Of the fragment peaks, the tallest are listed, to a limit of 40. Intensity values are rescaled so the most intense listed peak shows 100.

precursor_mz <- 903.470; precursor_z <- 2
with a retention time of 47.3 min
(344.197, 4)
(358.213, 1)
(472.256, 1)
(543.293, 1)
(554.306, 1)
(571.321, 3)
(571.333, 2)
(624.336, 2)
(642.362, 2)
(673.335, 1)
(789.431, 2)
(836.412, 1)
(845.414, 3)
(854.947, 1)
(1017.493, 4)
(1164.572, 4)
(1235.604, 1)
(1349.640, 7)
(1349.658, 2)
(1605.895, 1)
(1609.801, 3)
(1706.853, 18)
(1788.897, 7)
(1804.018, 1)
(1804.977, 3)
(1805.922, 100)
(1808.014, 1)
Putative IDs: {"VPFINAFLNNEDEKR": "99%"}
Modifications: none
Molecular formula: C81H124N22O25
Explained intensity: 87%
From protein: DUF3575 domain-containing protein (D1632_17040, A0A3M7L974)
Neutral mass: 1804.925 Da
Residues whose order the peaks leave open: L8-R15
Matched peaks: 344.197 b3, 358.213 int PFI, 472.256 int PFIN, 543.293 int PFINA, 571.321 b5, 642.362 b6, 789.431 b7, 845.414 y14-NH3++, 1017.493 y8, 1164.572 y9, 1235.604 y10, 1349.640 y11, 1609.801 y13, 1706.853 y14, 1805.922 prec

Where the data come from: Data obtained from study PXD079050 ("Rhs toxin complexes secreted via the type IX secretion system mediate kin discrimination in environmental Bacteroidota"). The sample analysed here came from Chryseobacterium nematophagum. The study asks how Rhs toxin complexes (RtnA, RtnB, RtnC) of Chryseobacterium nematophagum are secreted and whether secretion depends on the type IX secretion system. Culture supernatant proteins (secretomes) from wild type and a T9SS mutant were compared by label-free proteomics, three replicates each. Experimental condition: material: culture supernatant (secreted proteins); time: overnight culture; extract: TCA precipitation. Cleavage enzyme: trypsin. Instrument = timsTOF HT.